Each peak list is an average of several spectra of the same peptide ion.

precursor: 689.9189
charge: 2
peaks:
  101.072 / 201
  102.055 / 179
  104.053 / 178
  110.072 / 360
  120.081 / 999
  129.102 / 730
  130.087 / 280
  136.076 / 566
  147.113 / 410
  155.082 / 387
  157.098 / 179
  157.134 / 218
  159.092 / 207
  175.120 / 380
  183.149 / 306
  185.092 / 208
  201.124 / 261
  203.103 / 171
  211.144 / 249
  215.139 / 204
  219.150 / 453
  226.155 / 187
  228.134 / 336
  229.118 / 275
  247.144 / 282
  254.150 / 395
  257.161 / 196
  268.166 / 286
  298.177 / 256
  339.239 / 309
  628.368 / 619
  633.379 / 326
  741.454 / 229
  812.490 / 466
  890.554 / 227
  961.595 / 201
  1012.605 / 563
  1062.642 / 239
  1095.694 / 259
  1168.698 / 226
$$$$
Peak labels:
y1-H2O+	129.102
y6+	628.368
y10+	1012.605
y8+	812.490
y1+	147.113
internal PGV	254.150
y13++	633.379
a2+	183.149
b3+	268.166
y1-NH3+	130.087
b2+	211.144
y7+	741.454
y12+	1168.698
immonium E	102.055
Best match: LPGVSIALPALAEK
Conf.: very high
Lower-ranked matches: none in contention
Bond coverage: 8 of 13; From protein: Pyruvate kinase I (pykF, P0AD61)

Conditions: Organism of origin: Escherichia coli. For these spectra the fragmentation method was HCD.